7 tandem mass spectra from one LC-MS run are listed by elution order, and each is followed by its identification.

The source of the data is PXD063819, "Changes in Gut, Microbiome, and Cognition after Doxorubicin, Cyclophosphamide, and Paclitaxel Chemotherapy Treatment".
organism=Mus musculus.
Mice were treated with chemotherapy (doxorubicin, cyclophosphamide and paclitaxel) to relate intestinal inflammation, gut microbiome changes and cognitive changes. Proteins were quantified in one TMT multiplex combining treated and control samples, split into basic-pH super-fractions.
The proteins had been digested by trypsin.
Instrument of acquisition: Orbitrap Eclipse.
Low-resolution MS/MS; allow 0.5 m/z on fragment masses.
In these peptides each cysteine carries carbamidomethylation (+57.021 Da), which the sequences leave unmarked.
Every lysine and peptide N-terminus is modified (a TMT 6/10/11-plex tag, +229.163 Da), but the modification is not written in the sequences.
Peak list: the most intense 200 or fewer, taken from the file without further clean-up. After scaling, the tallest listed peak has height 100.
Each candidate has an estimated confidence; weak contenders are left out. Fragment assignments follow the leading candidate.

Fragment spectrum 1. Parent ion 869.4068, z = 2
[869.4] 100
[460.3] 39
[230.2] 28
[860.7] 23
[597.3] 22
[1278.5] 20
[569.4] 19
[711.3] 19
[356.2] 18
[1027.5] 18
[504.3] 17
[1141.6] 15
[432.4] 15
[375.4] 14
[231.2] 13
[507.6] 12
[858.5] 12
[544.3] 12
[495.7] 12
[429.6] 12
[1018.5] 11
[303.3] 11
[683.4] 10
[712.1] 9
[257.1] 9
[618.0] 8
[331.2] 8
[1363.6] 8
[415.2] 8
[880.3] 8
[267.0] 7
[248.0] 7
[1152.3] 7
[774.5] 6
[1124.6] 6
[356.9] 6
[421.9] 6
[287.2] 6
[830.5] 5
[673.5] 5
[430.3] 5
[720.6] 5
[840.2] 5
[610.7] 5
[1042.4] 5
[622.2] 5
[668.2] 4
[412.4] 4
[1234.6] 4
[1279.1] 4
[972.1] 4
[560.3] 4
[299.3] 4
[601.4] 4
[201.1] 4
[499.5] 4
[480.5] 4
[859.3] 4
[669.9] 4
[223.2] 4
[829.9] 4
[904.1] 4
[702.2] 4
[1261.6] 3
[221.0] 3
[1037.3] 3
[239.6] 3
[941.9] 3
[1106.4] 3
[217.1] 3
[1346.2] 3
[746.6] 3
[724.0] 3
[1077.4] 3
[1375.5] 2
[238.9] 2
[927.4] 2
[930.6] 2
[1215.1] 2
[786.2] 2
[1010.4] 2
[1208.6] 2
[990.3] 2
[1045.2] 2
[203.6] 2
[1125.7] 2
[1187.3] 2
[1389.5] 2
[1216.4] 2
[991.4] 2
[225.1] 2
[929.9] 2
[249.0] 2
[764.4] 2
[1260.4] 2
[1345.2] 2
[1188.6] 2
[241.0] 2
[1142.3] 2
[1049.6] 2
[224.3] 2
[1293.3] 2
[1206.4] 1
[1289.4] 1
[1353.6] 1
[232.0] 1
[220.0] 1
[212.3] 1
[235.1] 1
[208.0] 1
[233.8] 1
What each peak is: y2-NH3 = 257.1; a1 = 303.3; b1 = 331.2; y3 = 375.4; a2 = 432.4; b2 = 460.3; y4 = 504.3; a3 = 569.4; b3 = 597.3; b8^2+ = 618.0; a4 = 683.4; b4 = 711.3; b4 isotope = 712.1; a5 = 830.5; b5 = 858.5; b5 isotope = 859.3; precursor-H2O^2+ = 860.7; y7 = 880.3; y8-NH3 = 1010.4; b6 = 1018.5; y8 = 1027.5; y9 = 1141.6; b8 = 1234.6; y10-NH3 = 1261.6; y10 = 1278.5; b9 = 1363.6; y11-H2O = 1389.5
Best hit: TEHNFCSEETVR (confidence 0.99)
Error: -0.0 ppm
Intensity explained: 43%
Measured neutral mass: 1736.799 Da

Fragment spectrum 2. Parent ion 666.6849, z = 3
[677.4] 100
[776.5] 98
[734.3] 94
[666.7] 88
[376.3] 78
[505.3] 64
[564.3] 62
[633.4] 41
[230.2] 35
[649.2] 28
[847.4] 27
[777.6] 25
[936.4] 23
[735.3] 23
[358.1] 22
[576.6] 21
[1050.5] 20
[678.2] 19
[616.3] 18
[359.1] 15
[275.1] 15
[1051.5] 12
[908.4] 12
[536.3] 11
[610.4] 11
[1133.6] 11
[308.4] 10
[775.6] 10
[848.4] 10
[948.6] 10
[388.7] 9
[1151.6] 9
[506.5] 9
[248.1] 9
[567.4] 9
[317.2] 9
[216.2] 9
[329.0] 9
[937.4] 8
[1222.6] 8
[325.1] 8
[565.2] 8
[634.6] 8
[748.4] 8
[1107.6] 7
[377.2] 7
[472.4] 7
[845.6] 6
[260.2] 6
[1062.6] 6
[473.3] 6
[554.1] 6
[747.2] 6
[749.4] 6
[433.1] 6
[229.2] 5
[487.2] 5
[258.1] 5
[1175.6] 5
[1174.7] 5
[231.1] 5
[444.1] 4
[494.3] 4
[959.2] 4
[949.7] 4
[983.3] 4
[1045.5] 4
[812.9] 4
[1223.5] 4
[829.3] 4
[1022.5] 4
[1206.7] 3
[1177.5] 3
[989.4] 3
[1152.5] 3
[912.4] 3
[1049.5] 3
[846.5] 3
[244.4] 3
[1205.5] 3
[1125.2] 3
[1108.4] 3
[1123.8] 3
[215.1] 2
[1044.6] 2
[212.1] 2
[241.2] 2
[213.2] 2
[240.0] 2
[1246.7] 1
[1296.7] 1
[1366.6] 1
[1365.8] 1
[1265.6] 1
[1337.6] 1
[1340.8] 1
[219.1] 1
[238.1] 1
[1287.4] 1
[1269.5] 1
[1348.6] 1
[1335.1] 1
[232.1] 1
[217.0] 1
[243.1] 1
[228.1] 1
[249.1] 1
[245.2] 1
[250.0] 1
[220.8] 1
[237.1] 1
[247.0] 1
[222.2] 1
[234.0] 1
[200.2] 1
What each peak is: b1 = 317.2; y1 = 376.3; y1 isotope = 377.2; b5^2+ = 388.7; y2 = 505.3; a3 = 536.3; b3 = 564.3; b3 isotope = 565.2; b8-H2O^2+ = 567.4; b8^2+ = 576.6; y3-NH3 = 616.3; y3 = 633.4; y3 isotope = 634.6; b4 = 677.4; b4 isotope = 678.2; y4 = 734.3; y4 isotope = 735.3; b5 = 776.5; b5 isotope = 777.6; y5 = 847.4; y5 isotope = 848.4; b6 = 936.4; b6 isotope = 937.4; y6 = 948.6; y6 isotope = 949.7; y7-H2O = 1044.6; b7 = 1050.5; b7 isotope = 1051.5; y7 = 1062.6; b8 = 1151.6; b8 isotope = 1152.5; y8 = 1222.6; y8 isotope = 1223.5
Best hit: SSCIVCNTLTQEK (confidence 0.99)
Error: +0.1 ppm
Intensity explained: 64%
Measured neutral mass: 1997.033 Da

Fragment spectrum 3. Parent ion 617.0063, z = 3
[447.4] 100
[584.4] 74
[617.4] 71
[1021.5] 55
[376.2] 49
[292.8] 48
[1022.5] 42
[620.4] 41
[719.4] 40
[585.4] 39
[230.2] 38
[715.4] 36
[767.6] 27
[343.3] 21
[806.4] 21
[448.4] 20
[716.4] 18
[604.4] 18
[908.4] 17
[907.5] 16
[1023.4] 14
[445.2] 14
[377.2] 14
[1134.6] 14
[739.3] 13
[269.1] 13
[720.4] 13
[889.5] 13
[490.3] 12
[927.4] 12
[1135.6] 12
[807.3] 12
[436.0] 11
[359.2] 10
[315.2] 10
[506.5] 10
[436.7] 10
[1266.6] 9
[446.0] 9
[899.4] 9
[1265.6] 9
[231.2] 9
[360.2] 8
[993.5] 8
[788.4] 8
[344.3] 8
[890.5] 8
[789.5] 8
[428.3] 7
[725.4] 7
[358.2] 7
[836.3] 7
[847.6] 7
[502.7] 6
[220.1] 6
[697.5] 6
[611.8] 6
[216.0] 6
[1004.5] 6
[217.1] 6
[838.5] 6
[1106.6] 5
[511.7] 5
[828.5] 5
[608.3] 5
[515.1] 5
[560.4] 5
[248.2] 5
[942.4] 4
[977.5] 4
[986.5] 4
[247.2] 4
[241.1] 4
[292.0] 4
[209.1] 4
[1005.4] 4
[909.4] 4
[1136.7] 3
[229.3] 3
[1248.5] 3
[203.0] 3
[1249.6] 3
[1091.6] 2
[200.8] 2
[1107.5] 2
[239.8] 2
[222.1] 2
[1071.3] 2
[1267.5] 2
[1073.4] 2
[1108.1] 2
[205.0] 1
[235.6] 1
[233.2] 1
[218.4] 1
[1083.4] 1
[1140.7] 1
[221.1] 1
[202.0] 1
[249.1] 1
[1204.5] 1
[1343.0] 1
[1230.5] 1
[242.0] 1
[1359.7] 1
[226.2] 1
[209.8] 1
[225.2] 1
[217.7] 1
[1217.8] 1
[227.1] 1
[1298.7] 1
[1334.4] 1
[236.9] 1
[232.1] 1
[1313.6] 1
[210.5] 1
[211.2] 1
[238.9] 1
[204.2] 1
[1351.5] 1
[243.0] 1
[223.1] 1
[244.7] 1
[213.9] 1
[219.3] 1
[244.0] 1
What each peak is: y3^2+ = 292.8; a1 or y6^3+ = 315.2; b1 = 343.3; y1-NH3 = 359.2; y1 = 376.2; y1 isotope = 377.2; b6-H2O^2+ = 445.2; y2 = 447.4; y2 isotope = 448.4; b2 = 490.3; y3 = 584.4; b3 = 604.4; y4 = 715.4; y4 isotope = 716.4; b4 = 719.4; b4 isotope = 720.4; b5-H2O = 788.4; b5 = 806.4; b5 isotope = 807.3; y5 = 828.5; b6 = 907.5; y6 = 942.4; b7 = 1021.5; b7 isotope = 1022.5; b8 = 1134.6; b8 isotope = 1135.6; b9 = 1265.6
Best hit: IFNDSTNIMHAK (confidence 0.99)
Error: +0.1 ppm
Intensity explained: 53%
Measured neutral mass: 1847.997 Da

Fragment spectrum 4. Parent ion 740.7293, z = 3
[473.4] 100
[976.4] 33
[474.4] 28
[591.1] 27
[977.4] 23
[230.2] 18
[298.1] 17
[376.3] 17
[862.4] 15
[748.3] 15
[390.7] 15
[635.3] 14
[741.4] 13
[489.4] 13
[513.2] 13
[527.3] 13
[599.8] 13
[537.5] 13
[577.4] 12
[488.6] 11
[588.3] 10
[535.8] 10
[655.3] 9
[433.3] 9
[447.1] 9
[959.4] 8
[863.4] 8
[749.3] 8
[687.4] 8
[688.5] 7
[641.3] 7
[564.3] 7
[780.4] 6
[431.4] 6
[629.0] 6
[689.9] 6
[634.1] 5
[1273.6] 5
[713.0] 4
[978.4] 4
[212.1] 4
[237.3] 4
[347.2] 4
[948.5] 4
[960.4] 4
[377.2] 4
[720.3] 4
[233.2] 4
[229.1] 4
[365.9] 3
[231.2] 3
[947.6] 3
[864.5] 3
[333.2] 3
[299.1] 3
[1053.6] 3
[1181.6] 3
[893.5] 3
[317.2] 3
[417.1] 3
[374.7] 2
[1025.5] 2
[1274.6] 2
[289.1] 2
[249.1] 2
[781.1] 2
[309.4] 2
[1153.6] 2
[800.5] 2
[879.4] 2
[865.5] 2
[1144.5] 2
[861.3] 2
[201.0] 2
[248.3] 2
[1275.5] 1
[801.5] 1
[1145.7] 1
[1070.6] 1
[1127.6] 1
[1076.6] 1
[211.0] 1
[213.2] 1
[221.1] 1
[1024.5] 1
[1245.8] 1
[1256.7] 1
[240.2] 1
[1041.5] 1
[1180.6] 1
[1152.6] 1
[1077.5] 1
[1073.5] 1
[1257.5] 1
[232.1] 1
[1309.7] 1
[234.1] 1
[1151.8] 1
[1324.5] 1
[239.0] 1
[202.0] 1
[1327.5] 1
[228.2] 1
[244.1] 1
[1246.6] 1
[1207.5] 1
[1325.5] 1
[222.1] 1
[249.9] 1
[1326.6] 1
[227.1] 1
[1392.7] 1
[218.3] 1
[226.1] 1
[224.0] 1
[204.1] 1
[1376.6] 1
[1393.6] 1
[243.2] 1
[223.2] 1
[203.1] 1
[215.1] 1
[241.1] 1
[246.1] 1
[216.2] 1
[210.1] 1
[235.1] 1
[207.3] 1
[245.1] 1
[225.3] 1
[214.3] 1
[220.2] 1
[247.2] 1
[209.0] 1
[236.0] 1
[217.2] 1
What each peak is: a1 = 289.1; b1 = 317.2; y1 = 376.3; y1 isotope = 377.2; y2 = 473.4; y2 isotope = 474.4; b8^2+ = 537.5; y3 = 588.3; b4 = 635.3; y4 = 687.4; a5 = 720.3; b5 = 748.3; b5 isotope = 749.3; b6 = 862.4; b6 isotope = 863.4; y6 = 947.6; a7 = 948.5; b7-NH3 = 959.4; b7-NH3 isotope = 960.4; b7 = 976.4; b7 isotope = 977.4; b10 = 1273.6; b10 isotope = 1274.6
Best hit: SGCTINNPAEFIVDPK (confidence 0.99)
Error: -0.1 ppm
Intensity explained: 47%
Measured neutral mass: 2219.166 Da

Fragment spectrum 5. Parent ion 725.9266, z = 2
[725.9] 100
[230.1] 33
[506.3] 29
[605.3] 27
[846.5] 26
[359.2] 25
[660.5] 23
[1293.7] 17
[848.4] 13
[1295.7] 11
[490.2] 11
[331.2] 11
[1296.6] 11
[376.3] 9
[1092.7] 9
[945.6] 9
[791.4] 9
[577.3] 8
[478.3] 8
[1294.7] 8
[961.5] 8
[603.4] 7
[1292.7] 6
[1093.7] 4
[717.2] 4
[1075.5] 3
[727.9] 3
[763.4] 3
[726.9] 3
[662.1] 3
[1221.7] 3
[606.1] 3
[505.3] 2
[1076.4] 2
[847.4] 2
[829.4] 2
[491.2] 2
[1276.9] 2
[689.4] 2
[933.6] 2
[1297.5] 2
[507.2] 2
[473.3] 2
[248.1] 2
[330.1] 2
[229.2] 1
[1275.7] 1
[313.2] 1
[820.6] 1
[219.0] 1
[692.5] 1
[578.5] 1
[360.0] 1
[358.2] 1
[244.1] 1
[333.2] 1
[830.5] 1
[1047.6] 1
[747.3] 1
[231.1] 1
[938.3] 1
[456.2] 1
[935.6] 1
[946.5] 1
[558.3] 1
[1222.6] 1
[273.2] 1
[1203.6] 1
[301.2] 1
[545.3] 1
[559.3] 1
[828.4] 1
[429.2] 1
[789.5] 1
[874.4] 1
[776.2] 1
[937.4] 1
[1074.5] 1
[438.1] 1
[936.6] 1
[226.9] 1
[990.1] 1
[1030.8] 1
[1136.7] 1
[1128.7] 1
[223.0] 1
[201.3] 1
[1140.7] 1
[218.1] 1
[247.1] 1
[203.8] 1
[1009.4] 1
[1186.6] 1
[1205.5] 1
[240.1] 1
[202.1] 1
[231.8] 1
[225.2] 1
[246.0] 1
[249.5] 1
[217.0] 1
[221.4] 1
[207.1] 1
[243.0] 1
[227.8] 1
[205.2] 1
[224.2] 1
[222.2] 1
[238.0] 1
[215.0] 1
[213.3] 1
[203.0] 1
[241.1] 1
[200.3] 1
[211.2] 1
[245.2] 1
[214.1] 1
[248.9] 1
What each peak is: a1 = 331.2; y1-H2O = 358.2; b1 = 359.2; y1 = 376.3; a2 = 478.3; y2 = 490.2; y2 isotope = 491.2; b2 = 506.3; b2 isotope = 507.2; a3 = 577.3; y3 = 603.4; b3 = 605.3; y4 = 660.5; precursor-H2O^2+ = 717.2; a4 = 763.4; b4 = 791.4; y5-NH3 = 829.4; y5-NH3 isotope = 830.5; y5 = 846.5; y5 isotope = 847.4; b5 = 848.4; a6 = 933.6; y6 = 945.6; y6 isotope = 946.5; b6 = 961.5; a7 = 1047.6; b7 = 1075.5; b7 isotope = 1076.4; y7 = 1092.7; y7 isotope = 1093.7
Best hit: EFVWGLNK (confidence 0.99)
Error: +0.0 ppm
Intensity explained: 51%
Measured neutral mass: 1449.839 Da

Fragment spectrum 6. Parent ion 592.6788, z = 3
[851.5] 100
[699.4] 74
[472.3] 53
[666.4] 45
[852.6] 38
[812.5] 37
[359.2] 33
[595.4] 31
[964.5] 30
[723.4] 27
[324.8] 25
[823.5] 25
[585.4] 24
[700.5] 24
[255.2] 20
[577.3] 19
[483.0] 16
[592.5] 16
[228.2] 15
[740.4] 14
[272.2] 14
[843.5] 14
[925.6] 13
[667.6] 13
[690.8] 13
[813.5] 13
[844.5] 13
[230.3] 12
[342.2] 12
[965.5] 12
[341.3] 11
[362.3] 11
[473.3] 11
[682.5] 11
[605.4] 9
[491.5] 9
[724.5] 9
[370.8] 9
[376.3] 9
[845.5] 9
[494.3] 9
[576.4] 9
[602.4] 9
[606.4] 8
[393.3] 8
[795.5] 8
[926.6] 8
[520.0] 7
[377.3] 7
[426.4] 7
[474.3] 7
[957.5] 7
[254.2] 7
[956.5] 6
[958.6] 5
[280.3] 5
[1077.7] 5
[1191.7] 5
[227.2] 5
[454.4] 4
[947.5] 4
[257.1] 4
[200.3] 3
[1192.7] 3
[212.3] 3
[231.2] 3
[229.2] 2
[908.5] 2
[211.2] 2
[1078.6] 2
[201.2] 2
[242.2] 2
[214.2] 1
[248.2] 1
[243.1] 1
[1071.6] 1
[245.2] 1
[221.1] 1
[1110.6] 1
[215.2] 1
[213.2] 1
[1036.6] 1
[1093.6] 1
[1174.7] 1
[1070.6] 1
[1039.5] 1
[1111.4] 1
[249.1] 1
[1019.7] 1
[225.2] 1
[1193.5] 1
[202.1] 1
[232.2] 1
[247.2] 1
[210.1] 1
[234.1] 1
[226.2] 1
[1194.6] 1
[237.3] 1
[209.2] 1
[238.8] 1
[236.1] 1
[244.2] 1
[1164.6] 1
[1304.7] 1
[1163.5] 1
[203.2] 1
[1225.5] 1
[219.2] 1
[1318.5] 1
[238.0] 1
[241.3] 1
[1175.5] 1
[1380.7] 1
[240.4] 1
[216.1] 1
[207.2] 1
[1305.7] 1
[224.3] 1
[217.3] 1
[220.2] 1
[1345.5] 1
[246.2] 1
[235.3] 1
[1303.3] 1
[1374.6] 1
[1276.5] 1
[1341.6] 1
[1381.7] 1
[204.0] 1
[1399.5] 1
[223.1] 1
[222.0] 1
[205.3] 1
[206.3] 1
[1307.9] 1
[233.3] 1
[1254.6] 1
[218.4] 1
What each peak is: y2-H2O = 254.2; y2-NH3 = 255.2; y2 = 272.2; y3-H2O or y6-H2O^2+ = 341.3; y3-NH3 = 342.2; y3 = 359.2; b5^2+ = 362.3; b1 = 393.3; y4 = 472.3; y4 isotope = 473.3; b7^2+ = 483.0; b2 = 494.3; b3-H2O = 577.3; y5 = 585.4; b3 = 595.4; b4 = 666.4; y6-NH3 = 682.5; y6 = 699.4; y6 isotope = 700.5; b5 = 723.4; b5 isotope = 724.5; y7-NH3 = 795.5; y7 = 812.5; y7 isotope = 813.5; a6 = 823.5; b6 = 851.5; b6 isotope = 852.6; y8-NH3 = 908.5; y8 = 925.6; y8 isotope = 926.6; b7-NH3 = 947.5; b7 = 964.5; b7 isotope = 965.5; b8 = 1077.7; b8 isotope = 1078.6; b9 = 1191.7; b9 isotope = 1192.7
Best hit: YTTAGQLLNIISPR (confidence 0.99)
Error: +0.1 ppm
Intensity explained: 71%
Measured neutral mass: 1775.015 Da

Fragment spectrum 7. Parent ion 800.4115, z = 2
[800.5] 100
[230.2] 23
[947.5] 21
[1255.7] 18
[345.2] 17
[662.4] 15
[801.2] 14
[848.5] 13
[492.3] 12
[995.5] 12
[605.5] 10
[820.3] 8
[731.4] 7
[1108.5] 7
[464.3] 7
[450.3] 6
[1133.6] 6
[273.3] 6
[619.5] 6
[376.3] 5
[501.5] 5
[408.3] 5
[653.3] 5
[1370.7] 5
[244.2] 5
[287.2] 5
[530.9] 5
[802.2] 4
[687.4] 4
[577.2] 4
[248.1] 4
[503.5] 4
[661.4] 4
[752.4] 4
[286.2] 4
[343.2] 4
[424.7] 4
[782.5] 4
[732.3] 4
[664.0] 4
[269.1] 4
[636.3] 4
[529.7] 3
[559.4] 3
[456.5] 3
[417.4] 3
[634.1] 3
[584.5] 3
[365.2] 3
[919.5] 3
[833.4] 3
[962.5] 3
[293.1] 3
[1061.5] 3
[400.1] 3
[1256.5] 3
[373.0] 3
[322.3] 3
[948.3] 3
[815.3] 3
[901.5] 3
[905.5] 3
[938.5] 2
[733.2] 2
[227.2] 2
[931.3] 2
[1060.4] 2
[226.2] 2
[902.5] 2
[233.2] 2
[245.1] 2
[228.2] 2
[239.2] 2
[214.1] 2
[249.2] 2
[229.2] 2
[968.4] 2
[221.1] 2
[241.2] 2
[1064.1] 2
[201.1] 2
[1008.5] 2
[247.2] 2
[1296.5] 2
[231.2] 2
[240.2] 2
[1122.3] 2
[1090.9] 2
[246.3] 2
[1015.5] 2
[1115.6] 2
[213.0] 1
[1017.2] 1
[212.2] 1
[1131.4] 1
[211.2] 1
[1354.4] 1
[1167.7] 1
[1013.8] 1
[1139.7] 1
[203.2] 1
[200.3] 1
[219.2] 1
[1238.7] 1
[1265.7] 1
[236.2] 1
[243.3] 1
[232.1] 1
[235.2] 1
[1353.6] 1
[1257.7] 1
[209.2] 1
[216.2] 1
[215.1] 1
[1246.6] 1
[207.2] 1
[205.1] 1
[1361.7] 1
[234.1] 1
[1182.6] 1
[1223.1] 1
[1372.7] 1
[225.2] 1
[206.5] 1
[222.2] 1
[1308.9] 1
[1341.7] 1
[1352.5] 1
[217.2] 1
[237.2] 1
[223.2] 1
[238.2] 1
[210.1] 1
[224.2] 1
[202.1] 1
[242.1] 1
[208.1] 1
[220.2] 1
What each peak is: y2-H2O = 286.2; y2-NH3 = 287.2; b1 = 345.2; a2 = 464.3; b2 = 492.3; b3 = 605.5; y4-NH3 = 636.3; y4 = 653.3; b4 = 662.4; y5 = 752.4; b5 = 848.5; a6 = 919.5; y6 = 938.5; b6 = 947.5; b6 isotope = 948.3; y7 = 995.5; y8 = 1108.5; b7-H2O = 1115.6; b7 = 1133.6; y9-NH3 = 1238.7; y9 = 1255.7; b8 = 1296.5
Best hit: DFIGWVWYER (confidence 0.99)
Error: -0.0 ppm
Intensity explained: 31%
Measured neutral mass: 1598.808 Da